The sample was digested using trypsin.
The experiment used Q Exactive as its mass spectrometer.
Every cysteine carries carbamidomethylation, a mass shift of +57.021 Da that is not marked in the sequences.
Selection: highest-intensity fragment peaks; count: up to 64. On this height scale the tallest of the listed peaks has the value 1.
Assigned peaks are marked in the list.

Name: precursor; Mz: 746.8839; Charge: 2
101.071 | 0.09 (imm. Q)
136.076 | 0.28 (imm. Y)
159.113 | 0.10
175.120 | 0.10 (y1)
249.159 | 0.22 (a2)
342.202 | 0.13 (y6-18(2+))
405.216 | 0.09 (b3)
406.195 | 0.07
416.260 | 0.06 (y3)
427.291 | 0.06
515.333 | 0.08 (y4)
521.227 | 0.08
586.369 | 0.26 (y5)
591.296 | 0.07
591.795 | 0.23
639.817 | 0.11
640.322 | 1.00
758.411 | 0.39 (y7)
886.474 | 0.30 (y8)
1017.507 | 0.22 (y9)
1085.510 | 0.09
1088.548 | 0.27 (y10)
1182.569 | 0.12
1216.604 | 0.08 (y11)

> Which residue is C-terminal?
That is arginine (R).

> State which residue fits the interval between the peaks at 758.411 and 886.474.
The observed gap, 128.063, agrees with the residue mass of glutamine (Q), 128.059.

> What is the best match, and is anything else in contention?
IYQAMQGDAVLQR, 0.99

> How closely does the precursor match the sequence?
The deviation from the calculated m/z of 746.8825 is +1.9 ppm.